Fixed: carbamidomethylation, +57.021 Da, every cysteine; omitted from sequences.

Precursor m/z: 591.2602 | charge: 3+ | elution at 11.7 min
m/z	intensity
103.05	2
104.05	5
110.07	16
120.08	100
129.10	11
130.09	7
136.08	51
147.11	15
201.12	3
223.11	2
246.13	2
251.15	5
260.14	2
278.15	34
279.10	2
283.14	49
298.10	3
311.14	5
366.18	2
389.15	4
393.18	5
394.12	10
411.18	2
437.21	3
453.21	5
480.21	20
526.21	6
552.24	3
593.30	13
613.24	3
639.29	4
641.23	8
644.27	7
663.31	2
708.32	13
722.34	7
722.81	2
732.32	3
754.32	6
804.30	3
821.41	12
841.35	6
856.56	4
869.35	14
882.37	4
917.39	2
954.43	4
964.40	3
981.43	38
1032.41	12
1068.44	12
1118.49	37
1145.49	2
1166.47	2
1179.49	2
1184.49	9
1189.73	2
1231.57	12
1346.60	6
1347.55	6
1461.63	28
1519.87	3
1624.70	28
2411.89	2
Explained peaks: imm M 104.05; imm H 110.07; imm F 120.08; y1-18 129.10; y1-17 130.09; imm Y 136.08; y1 147.11; int(IS) 201.12; int(LH) 251.15; y2-18 260.14; y2 278.15; int(YD) 279.10; a2 283.14; int(HC) 298.10; b2 311.14; int(DLH) 366.18; int(CID) 389.15; y3 393.18; int(YDD) 394.12; y4 480.21; int(DLHC) 526.21; y5 593.30; y6 708.32; y12-17^2 722.81; y7 821.41; y8-17 964.40; y8 981.43; y9 1118.49; y10 1231.57; y11 1346.60; y12 1461.63; y13 1624.70
Peptide: FYDDLHCIDISDMK, probability 99%
Modified residues: only the fixed ones | Theoretical neutral mass: 1770.7593 Da | Precursor mass error: -0.3 ppm | Precursor neutral mass: 1770.759 Da

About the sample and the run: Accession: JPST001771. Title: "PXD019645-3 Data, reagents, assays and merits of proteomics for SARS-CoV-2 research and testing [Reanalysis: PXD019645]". The study provides deep proteomes of cell line models used in SARS-CoV-2 research (Calu-3, Caco-2, ACE2-transfected A549, Vero E6) and follows proteome changes upon SARS-CoV-2 infection of Vero E6 cells. It also builds spectral libraries for DIA and PRM assays of viral proteins. Conditions of this sample: material: cells. The proteins had been digested by trypsin. Recorded on Orbitrap Fusion Lumos.